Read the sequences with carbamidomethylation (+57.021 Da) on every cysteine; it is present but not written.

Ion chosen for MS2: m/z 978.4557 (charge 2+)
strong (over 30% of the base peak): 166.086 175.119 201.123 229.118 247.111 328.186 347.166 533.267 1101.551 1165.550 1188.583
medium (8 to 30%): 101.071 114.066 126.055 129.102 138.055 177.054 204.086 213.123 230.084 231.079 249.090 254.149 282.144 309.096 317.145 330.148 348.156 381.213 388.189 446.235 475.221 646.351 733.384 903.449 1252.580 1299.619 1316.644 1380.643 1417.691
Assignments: 1101.551 is y11-CH4SO | 229.118 is b2 | 201.123 is a2 | 175.119 is y1 | 1188.583 is y12-CH4SO | 347.166 is y3 | 533.267 is y5 | 328.186 is b3 | 1165.550 is y11 | 247.111 is internal VM[+15.9949] | 1252.580 is y12 | 249.090 is internal M[+15.9949]T | 1417.691 is y14-CH4SO | 475.221 is b4 | 101.071 is immonium Q | 446.235 is y4 | 733.384 is y7 | 231.079 is internal M[+15.9949]T-H2O | 330.148 is internal VM[+15.9949]T-H2O | 1316.644 is y13-CH4SO | 903.449 is y9-CH4SO | 646.351 is y6 | 317.145 is internal TQS | 348.156 is internal VM[+15.9949]T | 1380.643 is y13
Peptide matches:
- DIVM[+15.9949]TQSPTSM[+15.9949]SISVGDR	secure, 99%
Mods: oxidation on M4 and oxidation on M11; Elemental formula: C78H134N22O32S2; Theoretical neutral mass: 1954.8976 Da; Error: -0.4 ppm; Intensity explained: 77%; Bonds covered: 12 of 17; Measured neutral mass: 1954.897 Da; Residues the ladder does not order: D1-I2, P8-M11, G16-D17

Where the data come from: The sample comes from Rattus norvegicus. The sample: method: nanoLC-MS/MS, data-dependent acquisition, label-free. Digestion was done with trypsin.